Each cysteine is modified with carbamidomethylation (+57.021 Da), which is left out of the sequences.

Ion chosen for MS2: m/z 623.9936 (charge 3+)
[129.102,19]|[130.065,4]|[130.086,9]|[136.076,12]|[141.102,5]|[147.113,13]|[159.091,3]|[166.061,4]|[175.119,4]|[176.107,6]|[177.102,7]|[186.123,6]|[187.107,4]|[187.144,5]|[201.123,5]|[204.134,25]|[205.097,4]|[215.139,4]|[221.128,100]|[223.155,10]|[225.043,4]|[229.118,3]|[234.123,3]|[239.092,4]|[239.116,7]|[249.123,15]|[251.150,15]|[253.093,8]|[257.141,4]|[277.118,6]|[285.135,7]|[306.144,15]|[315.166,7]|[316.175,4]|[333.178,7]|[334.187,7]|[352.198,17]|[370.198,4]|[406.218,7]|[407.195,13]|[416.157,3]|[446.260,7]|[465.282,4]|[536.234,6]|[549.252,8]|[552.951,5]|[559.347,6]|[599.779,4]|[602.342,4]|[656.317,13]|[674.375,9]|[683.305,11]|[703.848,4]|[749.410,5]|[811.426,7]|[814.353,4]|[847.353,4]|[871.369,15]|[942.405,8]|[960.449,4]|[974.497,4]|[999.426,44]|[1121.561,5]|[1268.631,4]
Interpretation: LTHLHFFYHDILEGK
Estimated confidence: confident
Close rivals: none in contention
PTMs: none | Molecular formula: C90H128N22O22 | Mass error: +0.9 ppm | Share of listed intensity explained: 36% | Bond coverage: 13 of 14 | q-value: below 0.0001 | Source protein: Dirigent protein (DRR1, E0YNQ4) | Protein positions: 107-121 | Measured neutral mass: 1868.959 Da
Fragment assignments: 147.11 -> y1 | 204.13 -> y2 | 333.18 -> y3 | 446.26 -> y4 | 559.35 -> y5 | 674.38 -> y6 | 811.43 -> y7 | 406.22 -> y7++ | 974.50 -> y8 | 1121.56 -> y9 | 1268.63 -> y10 | 215.14 -> b2 | 352.20 -> b3 | 465.28 -> b4 | 602.34 -> b5 | 749.41 -> b6 | 656.32 -> b10++ | 129.10 -> y1-H2O | 130.09 -> y1-NH3 | 186.12 -> y2-H2O | 187.11 -> y2-NH3 | 315.17 -> y3-H2O | 334.19 -> b3-H2O | 703.85 -> b11-H2O++ | 187.14 -> a2 | 416.16 -> int. YHD | 136.08 -> immonium Y

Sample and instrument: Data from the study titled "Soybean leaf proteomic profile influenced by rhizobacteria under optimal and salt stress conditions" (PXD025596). The material is from Glycine max. Sample conditions: material: leaf; setting: growth chamber, vermiculite; time: 28 days after planting. enzyme=trypsin. Measurements were performed with Q Exactive HF as the instrument.